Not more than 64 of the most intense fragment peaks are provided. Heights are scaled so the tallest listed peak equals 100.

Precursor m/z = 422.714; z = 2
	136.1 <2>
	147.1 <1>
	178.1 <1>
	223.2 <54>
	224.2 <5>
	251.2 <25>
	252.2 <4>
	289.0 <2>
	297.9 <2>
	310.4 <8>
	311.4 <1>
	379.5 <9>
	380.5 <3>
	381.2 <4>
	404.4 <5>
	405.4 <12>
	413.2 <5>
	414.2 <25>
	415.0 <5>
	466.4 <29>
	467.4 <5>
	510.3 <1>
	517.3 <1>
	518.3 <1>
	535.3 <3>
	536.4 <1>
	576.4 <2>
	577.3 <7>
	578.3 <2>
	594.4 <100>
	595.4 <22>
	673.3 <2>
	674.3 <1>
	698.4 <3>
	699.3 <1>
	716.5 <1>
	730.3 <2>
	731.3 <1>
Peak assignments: 594.4 -> y5, 223.2 -> a2, 466.4 -> y4, 251.2 -> b2, 595.4 -> y5 13C, 379.5 -> y6++ or b3, 310.4 -> y2, 577.3 -> y5-NH3, 467.4 -> y4 13C, 535.3 -> b5, 698.4 -> b6, 136.1 -> immonium Y, 578.3 -> y5-NH3 13C, 536.4 -> b5 13C, 699.3 -> b6 13C
Peptide: SYQGVYK, very likely, 90%
PTMs: none; Formula: C39H57N9O12; Calculated mass: 843.4127 Da; Matched intensity: 76%; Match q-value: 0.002

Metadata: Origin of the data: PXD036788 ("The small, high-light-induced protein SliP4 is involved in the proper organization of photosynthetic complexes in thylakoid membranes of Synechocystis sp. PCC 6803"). In terms of species, the sample is from Synechocystis sp. PCC 6803. Enzyme used for proteolysis: trypsin. Source instrument: LTQ Orbitrap Velos. The fragment scans are low resolution (about ±0.5 m/z).